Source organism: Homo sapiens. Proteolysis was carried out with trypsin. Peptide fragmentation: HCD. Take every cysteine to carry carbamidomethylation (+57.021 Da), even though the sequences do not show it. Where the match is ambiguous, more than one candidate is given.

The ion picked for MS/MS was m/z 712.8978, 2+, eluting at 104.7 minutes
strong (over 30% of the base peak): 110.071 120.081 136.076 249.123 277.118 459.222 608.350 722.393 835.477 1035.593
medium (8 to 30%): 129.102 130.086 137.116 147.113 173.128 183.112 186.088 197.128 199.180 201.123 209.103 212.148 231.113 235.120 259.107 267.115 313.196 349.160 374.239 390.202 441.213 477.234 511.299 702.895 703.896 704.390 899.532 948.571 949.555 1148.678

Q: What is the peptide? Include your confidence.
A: {"EFISIINPHNLK": 0.99}

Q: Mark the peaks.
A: 110.071 imm(H), 120.081 imm(F), 129.102 y1-H2O, 130.086 y1-NH3, 147.113 y1, 173.128 int(IS-CO), 183.112 int(IS-H2O), 201.123 int(IS), 235.120 int(PH), 249.123 a2, 259.107 b2-H2O, 277.118 b2, 349.160 int(NPH), 374.239 y3, 390.202 b3, 459.222 b4-H2O, 477.234 b4, 511.299 y4, 608.350 y5, 703.896 precursor-H2O²⁺, 704.390 precursor-NH3²⁺, 722.393 y6, 835.477 y7, 1035.593 y9, 1148.678 y10

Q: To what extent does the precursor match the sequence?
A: That is an error of -0.9 ppm, since the calculated m/z is 712.8985.

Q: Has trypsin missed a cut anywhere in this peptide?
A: No missed sites.